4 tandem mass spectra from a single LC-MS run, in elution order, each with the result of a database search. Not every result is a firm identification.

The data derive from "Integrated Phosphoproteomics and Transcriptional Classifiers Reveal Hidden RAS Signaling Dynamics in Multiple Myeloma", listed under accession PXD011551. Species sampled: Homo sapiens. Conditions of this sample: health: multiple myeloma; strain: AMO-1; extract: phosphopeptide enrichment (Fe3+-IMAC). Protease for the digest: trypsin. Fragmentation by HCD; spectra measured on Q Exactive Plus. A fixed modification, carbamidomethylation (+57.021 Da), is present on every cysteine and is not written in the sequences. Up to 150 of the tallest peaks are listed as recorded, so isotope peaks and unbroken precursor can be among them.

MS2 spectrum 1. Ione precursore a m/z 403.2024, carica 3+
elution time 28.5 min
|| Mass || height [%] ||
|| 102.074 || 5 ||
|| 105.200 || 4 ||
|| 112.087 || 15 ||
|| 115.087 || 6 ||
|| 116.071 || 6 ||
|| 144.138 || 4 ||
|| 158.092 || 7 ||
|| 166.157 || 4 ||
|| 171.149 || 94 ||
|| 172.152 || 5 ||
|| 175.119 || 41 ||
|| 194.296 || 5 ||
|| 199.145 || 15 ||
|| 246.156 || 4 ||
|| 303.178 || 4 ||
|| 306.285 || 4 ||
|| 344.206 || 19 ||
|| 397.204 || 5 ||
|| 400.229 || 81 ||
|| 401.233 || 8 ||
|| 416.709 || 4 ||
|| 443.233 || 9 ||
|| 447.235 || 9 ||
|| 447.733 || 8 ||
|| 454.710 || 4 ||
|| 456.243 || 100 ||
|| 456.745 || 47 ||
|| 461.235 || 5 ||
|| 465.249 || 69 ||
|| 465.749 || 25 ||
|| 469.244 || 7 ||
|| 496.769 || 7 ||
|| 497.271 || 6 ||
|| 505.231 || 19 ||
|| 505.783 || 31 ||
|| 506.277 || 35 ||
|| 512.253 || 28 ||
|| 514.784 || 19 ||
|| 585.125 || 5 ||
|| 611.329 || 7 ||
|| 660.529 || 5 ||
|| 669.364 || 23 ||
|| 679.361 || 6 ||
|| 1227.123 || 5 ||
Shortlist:
1. VVTNARS[Phospho]PGAR | 95%
PTMs: phosphorylation on S7 | Elemental formula: C46H83N18O18P | Precursor mass error: -1.4 ppm | Explained intensity: 60% | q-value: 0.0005
What each peak is:
- imm R-17, 112.087
- y1-17, 158.092
- a2, 171.149
- a2+i, 172.152
- y1, 175.119
- b2, 199.145
- y2, 246.156
- y3, 303.178
- precursor-18(3+), 397.204
- y4, 400.229
- y4+i, 401.233
- int. TNAR, 443.233
- y8(2+), 454.710
- y9-98(2+), 456.243
- y9-98(2+)+i, 456.745
- y9(2+), 505.231
- y10-98(2+), 505.783

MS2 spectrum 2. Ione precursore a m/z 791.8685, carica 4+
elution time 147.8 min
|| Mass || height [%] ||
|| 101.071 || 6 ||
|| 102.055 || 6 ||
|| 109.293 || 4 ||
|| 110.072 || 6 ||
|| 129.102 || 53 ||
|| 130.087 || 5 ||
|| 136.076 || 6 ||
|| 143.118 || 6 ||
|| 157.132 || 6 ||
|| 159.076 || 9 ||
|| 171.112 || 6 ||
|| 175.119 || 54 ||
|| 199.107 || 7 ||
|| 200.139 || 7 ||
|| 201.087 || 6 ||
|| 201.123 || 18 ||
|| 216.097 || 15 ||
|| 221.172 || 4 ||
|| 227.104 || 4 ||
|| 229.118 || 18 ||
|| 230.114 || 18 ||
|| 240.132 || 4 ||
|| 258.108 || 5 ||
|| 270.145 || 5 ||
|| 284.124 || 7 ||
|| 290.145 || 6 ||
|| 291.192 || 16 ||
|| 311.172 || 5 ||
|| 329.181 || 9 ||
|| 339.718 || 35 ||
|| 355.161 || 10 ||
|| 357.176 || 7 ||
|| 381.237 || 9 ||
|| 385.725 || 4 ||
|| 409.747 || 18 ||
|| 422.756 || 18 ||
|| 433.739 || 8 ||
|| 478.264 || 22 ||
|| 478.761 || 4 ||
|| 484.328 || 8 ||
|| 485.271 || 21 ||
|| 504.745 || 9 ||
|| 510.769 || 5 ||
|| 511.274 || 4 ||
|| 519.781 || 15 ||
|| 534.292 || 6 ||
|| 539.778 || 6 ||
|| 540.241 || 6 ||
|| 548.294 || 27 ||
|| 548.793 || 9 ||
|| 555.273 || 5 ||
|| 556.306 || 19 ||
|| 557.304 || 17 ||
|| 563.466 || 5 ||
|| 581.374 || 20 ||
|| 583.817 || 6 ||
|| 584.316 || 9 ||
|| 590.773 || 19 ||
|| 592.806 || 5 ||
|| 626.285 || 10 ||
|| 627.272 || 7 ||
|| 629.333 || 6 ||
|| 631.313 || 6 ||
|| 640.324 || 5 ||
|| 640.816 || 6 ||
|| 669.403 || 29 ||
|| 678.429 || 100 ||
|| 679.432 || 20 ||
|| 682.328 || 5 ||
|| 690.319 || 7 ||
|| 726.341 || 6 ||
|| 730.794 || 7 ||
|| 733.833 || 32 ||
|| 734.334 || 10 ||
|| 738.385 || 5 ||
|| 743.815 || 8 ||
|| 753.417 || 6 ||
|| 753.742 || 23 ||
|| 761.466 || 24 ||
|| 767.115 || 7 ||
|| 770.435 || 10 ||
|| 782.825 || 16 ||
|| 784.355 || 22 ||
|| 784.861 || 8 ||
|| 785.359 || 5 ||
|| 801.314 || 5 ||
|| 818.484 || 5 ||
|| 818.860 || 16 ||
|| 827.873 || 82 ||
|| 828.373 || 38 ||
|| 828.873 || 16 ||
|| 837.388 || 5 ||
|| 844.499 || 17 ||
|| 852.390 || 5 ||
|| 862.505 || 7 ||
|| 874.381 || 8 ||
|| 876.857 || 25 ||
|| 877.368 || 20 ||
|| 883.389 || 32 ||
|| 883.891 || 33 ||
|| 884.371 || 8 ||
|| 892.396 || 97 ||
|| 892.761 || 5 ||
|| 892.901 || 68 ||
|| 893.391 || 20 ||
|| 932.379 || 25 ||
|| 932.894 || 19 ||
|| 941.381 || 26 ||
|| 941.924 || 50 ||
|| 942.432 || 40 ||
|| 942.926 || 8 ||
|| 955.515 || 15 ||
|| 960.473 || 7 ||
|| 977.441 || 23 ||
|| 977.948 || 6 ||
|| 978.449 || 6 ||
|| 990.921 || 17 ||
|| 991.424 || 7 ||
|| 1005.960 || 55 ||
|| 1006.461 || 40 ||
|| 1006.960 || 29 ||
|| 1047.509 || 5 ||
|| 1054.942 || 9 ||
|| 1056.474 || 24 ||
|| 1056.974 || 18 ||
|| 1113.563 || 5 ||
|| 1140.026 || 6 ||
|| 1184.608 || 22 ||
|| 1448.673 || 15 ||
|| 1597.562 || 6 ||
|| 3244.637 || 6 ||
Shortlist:
1. KAEGVALTNATGAVESTSQAGDRGS[Phospho]VSSYDR | 99%
PTMs: phosphorylation on S25 | Elemental formula: C125H207N40O54P | Precursor mass error: +0.9 ppm | Explained intensity: 64%
What each peak is:
- imm Q, 101.071
- imm E, 102.055
- imm Y, 136.076
- int. VA-28, 143.118
- int. TG, 159.076
- int. VA, 171.112
- y1, 175.119
- b2, 200.139
- int. AE, 201.087
- int. VE-28, 201.123
- int. TN, 216.097
- y3(2+), 227.104
- int. VE, 229.118
- int. ATG, 230.114
- int. AEG, 258.108
- b6-17(2+), 270.145
- y2, 290.145
- b3-18, 311.172
- b3, 329.181
- y6-17(2+), 355.161
- int. AEGV, 357.176
- b8(2+), 385.725
- b9-18(2+), 433.739
- b10(2+), 478.264
- b10(2+)+i, 478.761
- b5, 485.271
- y9-98(2+), 504.745
- b11-18(2+), 519.781
- y4, 540.241
- b12-18(2+), 548.294
- b12-18(2+)+i, 548.793
- b6, 556.306
- b13-18(2+), 583.817
- y11-98(2+), 590.773
- b13(2+), 592.806
- y12-98(2+), 626.285
- y5, 627.272
- b7, 669.403
- y13-98(2+), 690.319
- y6, 726.341
- y13-17(2+), 730.794
- y14-98(2+), 733.833
- y14-98(2+)+i, 734.334
- b8-17, 753.417
- b8, 770.435
- y14(2+), 782.825
- y15-98(2+), 784.355
- y15-98(2+)+i, 784.861
- y15-98(2+)+2i, 785.359
- y16-98(2+), 827.873
- y16-98(2+)+i, 828.373
- y16-98(2+)+2i, 828.873
- y8-98, 852.390
- y16(2+), 876.857
- y17-98(2+), 892.396
- y17-98(2+)+i, 892.901
- y17-18(2+), 932.379
- y17(2+), 941.381
- y18-98(2+), 941.924
- y18-98(2+)+i, 942.432
- y18-98(2+)+2i, 942.926
- b10, 955.515
- y19-98(2+), 977.441
- y19-98(2+)+i, 977.948
- y19-98(2+)+2i, 978.449
- y18(2+), 990.921
- y18(2+)+i, 991.424
- y20-98(2+), 1005.960
- y20-98(2+)+i, 1006.461
- y20-98(2+)+2i, 1006.960
- y20(2+), 1054.942
- y21-98(2+), 1056.474
- y21-98(2+)+i, 1056.974
- b13, 1184.608

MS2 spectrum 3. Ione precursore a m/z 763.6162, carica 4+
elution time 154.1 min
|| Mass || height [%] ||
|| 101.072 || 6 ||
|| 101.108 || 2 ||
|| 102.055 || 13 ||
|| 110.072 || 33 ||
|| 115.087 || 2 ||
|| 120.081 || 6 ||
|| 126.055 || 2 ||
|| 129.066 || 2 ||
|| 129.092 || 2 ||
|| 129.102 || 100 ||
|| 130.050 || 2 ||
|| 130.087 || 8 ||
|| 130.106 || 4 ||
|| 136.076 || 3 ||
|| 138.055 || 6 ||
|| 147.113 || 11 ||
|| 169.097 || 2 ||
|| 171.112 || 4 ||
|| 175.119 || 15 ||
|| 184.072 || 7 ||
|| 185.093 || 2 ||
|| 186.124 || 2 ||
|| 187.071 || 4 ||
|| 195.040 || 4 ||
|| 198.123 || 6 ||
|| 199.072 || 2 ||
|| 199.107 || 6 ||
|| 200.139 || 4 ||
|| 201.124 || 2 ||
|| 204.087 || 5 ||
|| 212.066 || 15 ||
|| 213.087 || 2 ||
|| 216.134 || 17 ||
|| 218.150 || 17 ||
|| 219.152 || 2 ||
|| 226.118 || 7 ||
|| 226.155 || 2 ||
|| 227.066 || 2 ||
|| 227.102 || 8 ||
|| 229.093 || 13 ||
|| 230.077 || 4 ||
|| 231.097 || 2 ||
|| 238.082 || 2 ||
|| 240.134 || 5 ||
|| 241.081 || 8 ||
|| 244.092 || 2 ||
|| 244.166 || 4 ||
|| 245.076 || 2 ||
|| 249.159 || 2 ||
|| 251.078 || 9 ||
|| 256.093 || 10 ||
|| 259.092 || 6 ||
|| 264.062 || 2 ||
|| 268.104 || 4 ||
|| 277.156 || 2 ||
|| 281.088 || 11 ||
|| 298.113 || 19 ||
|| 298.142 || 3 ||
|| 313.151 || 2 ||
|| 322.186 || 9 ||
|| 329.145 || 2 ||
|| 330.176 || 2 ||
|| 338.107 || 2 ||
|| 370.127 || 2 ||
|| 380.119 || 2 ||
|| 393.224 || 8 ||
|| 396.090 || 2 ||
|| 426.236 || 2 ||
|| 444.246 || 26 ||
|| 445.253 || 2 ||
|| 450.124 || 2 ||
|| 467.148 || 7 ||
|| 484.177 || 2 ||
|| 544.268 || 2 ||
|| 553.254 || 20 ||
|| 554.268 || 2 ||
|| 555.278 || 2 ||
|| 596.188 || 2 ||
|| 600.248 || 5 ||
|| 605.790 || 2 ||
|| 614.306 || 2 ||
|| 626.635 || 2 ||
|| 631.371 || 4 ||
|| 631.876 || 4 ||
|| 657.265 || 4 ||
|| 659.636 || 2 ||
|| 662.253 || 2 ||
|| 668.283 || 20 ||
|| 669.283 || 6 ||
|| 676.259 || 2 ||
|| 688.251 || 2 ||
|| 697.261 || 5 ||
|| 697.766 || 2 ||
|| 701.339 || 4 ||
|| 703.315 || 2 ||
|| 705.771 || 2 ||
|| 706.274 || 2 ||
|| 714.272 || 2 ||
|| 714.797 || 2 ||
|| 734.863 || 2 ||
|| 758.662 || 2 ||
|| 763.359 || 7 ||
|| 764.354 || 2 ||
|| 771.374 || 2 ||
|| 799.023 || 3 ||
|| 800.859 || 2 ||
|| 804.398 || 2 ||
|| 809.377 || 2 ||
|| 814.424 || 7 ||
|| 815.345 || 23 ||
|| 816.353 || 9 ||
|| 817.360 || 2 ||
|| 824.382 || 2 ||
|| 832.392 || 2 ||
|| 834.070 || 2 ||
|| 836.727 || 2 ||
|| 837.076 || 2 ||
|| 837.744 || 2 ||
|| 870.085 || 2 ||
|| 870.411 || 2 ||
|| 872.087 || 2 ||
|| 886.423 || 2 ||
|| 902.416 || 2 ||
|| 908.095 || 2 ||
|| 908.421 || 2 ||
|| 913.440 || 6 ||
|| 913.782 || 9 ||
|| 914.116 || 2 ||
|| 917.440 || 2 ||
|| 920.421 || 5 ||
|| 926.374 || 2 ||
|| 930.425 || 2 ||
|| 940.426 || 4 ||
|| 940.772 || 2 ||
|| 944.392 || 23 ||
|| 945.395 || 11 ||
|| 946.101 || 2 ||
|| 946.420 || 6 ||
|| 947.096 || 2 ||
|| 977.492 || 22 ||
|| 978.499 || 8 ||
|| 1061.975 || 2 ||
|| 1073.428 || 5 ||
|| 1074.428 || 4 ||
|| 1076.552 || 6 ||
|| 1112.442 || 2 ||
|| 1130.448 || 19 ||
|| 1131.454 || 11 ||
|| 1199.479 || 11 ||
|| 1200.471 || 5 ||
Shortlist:
1. SKNDVLSRS[Phospho]NVCINGNHVYLEQPEAK | 50%
2. SKNDVLS[Phospho]RSNVCINGNHVYLEQPEAK | 45%
Localization is not certain.
What each peak is for the leading candidate:
- imm Q, 101.072
- imm K, 101.108
- imm E, 102.055
- imm H, 110.072
- y1-18, 129.102
- y1-17, 130.087
- y1-18+i, 130.106
- imm Y, 136.076
- y1, 147.113
- b2-18, 198.123
- b2-17, 199.107
- y2-18, 200.139
- y2-17, 201.124
- b2, 216.134
- y2, 218.150
- y2+i, 219.152
- b3-17, 313.151
- int. NDV, 329.145
- b3, 330.176
- y4-18, 426.236
- y4, 444.246
- y4+i, 445.253
- b5, 544.268
- y5-17, 555.278
- y6, 701.339
- y20(3+), 799.023
- y7, 814.424
- y21(3+), 836.727
- b22(3+), 870.085
- y15(2+), 886.423
- b23(3+), 902.416
- y23(3+), 908.095
- y23(3+)+i, 908.421
- y24(3+), 946.101
- y8, 977.492
- y8+i, 978.499
- y9, 1076.552

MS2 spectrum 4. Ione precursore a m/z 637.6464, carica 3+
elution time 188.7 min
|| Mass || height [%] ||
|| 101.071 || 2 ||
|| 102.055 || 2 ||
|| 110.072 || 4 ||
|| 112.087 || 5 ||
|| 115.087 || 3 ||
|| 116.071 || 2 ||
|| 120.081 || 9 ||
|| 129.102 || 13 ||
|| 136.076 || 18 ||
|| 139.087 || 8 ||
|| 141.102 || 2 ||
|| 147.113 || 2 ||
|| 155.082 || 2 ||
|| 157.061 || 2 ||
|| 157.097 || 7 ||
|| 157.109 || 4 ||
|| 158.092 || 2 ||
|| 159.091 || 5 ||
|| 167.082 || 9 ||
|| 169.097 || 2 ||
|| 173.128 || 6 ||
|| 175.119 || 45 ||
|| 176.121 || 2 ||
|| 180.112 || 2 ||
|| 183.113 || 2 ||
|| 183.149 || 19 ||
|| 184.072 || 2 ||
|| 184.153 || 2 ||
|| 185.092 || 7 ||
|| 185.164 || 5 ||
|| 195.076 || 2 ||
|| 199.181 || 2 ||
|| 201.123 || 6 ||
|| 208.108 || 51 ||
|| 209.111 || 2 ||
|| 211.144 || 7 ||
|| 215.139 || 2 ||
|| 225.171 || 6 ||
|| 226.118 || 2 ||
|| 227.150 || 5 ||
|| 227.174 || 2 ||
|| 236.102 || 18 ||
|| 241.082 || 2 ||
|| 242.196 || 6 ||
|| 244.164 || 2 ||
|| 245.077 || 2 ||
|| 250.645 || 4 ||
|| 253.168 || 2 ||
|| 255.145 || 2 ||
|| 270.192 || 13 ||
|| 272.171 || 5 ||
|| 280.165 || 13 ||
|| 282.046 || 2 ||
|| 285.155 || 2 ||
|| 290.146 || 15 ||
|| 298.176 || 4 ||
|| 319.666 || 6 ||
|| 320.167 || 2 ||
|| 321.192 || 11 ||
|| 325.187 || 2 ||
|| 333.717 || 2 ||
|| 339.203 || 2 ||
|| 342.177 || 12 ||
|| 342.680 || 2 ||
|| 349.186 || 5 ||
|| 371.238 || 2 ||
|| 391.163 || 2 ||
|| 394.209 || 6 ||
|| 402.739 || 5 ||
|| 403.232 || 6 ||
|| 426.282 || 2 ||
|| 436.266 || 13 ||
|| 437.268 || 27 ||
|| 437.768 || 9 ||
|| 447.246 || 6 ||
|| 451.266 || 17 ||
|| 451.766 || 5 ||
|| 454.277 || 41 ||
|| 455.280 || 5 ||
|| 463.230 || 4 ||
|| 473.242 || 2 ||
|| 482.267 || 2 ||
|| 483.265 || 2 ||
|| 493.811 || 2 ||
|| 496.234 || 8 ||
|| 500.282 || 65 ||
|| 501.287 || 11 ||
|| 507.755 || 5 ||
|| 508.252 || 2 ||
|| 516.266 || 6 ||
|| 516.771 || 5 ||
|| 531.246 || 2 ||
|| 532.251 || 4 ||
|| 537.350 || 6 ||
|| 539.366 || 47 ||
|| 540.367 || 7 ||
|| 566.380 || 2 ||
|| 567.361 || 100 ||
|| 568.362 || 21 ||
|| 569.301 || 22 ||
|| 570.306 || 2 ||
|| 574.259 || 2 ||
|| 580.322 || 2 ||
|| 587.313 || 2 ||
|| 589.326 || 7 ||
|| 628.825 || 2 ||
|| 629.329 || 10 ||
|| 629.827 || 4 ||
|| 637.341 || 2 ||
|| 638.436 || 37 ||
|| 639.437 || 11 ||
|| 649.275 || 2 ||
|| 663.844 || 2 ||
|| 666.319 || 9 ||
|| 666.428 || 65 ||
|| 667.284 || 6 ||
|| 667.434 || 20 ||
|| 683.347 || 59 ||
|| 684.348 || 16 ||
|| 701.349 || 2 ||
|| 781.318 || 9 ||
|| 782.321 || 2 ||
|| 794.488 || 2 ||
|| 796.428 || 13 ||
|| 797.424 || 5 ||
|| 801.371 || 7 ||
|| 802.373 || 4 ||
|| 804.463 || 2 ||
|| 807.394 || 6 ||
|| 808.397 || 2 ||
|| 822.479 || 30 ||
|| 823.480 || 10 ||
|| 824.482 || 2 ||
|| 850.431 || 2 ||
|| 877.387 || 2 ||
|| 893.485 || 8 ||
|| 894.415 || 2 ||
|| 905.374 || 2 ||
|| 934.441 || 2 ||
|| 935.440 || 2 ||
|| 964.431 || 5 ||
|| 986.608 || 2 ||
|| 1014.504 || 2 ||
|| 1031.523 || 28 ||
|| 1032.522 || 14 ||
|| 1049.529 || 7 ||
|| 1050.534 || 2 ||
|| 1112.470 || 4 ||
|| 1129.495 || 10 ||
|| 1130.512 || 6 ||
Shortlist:
1. RIPSIVSS[Phospho]PLNS[Phospho]PLDR | 65%
2. RIPSIVS[Phospho]SPLNS[Phospho]PLDR | 35%
Localization is not certain.
What each peak is for the leading candidate:
- imm R-17, 112.087
- int. PS-28, 157.097
- y1-18, 157.109
- y1-17, 158.092
- int. PS-18, 167.082
- int. SI-28, 173.128
- y1, 175.119
- y1+i, 176.121
- int. SI-18, 183.113
- int. IP-28, 183.149
- int. IP-28+i, 184.153
- int. PS, 185.092
- int. SI, 201.123
- int. IP, 211.144
- a2, 242.196
- y4(2+), 250.645
- b2-17, 253.168
- b2, 270.192
- int. IPS-18, 280.165
- int. NS[Phospho], 282.046
- y5-98(2+), 285.155
- y2, 290.146
- int. IPS, 298.176
- int. PLN, 325.187
- b6(2+), 333.717
- y6-98(2+), 342.177
- y6-98(2+)+i, 342.680
- y6(2+), 391.163
- y3, 403.232
- a4, 426.282
- b4-18, 436.266
- y8-98(2+), 447.246
- b4, 454.277
- b4+i, 455.280
- y4-18, 482.267
- y8(2+), 496.234
- y4, 500.282
- y4+i, 501.287
- a5, 539.366
- a5+i, 540.367
- b5, 567.361
- b5+i, 568.362
- y5-98, 569.301
- y5-98+i, 570.306
- y10-98(2+), 574.259
- a6, 638.436
- a6+i, 639.437
- y5-18, 649.275
- b6, 666.428
- y5, 667.284
- b6+i, 667.434
- y6-98, 683.347
- y6-98+i, 684.348
- y6, 781.318
- y6+i, 782.321
- y7-98, 796.428
- b8-98, 822.479
- b8-98+i, 823.480
- b8-98+2i, 824.482
- y7-17, 877.387
- y8-98, 893.485
- y7, 894.415